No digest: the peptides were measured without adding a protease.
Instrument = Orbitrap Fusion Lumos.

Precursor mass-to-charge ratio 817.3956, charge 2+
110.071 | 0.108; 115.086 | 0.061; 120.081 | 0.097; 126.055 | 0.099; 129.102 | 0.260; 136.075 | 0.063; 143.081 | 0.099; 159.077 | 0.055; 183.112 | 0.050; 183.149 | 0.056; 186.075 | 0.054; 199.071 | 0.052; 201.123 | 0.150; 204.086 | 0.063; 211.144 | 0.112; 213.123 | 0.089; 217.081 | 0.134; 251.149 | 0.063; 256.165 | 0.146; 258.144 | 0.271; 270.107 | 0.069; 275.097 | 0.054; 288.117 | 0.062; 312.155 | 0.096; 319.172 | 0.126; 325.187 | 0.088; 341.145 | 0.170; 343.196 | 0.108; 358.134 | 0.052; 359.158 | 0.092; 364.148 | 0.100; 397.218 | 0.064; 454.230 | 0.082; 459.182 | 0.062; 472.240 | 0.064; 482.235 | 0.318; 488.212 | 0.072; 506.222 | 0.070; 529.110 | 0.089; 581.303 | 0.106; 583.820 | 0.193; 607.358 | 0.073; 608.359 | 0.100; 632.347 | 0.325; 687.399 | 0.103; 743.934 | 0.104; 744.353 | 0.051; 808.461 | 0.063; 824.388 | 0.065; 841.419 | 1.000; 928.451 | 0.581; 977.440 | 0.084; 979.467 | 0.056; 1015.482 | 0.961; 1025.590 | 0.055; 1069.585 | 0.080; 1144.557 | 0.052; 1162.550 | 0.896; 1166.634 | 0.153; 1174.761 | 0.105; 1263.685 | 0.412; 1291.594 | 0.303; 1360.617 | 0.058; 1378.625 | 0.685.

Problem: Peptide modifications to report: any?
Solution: Modifications to report: none.

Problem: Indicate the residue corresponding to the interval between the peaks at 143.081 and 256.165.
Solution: The gap equals 113.084 and corresponds to leucine or isoleucine (L/I), which has a residue mass of 113.084.

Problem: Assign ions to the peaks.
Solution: 319.172 = y3 +SRG, 482.235 = y4 +Y, 581.303 = y5 +V, 841.419 = y7 +PY, 928.451 = y8 +S, 1015.482 = y9 +S, 1162.550 = y10 +F, 1291.594 = y11 +E, 1378.625 = y12 +S, 143.081 = b2 +AA, 256.165 = b3 +I, 343.196 = b4 +S, 472.240 = b5 +E, 824.388 = y7-NH3, 1360.617 = y12-H2O, 325.187 = b4-H2O, 454.230 = b5-H2O, 115.086 = a2, 183.112 = internal-IS-H2O, 199.071 = internal-SE-H2O, 201.123 = internal-IS, 217.081 = internal-SE, 364.148 = internal-SEF, 120.081 = imm(F), 136.075 = imm(Y)

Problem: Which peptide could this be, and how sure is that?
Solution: AAISEFSSPYVYSRG, probability 99%